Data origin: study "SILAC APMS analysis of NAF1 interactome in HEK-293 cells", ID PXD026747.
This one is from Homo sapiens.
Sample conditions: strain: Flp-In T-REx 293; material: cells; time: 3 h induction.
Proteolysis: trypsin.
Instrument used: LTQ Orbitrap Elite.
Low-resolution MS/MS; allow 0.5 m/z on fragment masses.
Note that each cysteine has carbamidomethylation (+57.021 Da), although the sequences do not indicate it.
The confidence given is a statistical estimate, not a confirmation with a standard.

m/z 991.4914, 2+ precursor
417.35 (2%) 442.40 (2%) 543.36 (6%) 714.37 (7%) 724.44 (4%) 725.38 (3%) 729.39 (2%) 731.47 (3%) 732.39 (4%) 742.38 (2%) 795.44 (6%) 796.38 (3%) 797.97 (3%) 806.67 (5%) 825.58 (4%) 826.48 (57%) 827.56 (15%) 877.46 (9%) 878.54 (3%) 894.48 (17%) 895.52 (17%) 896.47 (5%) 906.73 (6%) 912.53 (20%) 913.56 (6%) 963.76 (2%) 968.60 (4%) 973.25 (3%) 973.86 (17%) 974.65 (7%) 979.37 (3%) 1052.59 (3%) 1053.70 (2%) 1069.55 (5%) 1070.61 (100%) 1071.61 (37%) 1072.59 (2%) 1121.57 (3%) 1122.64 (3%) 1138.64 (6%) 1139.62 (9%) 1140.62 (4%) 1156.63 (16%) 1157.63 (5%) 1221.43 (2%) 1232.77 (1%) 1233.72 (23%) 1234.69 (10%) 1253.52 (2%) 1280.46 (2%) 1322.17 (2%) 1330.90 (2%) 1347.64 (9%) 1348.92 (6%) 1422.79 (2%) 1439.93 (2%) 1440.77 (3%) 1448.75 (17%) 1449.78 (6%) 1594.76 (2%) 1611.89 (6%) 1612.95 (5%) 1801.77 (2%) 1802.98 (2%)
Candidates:
  AVTVYTNYPFPGETFNR[Label:13C(6)] - very strong
Monoisotopic mass: 1980.9677 Da
Error: +0.3 ppm
Intensity explained: 74%
Backbone bonds with an ion: 10 of 16
Source protein: Glycogen debranching enzyme (AGL, P35573)
Position in protein: 43-59
Protein's organism: Homo sapiens
Measured neutral mass: 1980.968 Da
Order not shown by the fragments: A1-V2, T3-V4, P9-F10, G12-E13, F15-R17
Annotation:
| m/z | ion |
|---|---|
| 442.40 | y3 |
| 543.36 | y4 |
| 729.39 | y6 |
| 826.48 | y7 |
| 1070.61 | y9 |
| 1233.72 | y10 |
| 1347.64 | y11 |
| 1448.75 | y12 |
| 1611.89 | y13 |
| 806.67 | y13²⁺ |
| 906.73 | y15²⁺ |
| 912.53 | b8 |
| 1156.63 | b10 |
| 1052.59 | y9-H2O |
| 1594.76 | y13-NH3 |
| 731.47 | b7-H2O |
| 732.39 | b7-NH3 |
| 894.48 | b8-H2O |
| 1138.64 | b10-H2O |
| 1139.62 | b10-NH3 |
| 1422.79 | b13-NH3 |
| 827.56 | y7 13C |
| 913.56 | b8 13C |
| 1071.61 | y9 13C |
| 1140.62 | b10-NH3 13C |
| 1157.63 | b10 13C |
| 1234.69 | y10 13C |
| 1449.78 | y12 13C |
| 1612.95 | y13 13C |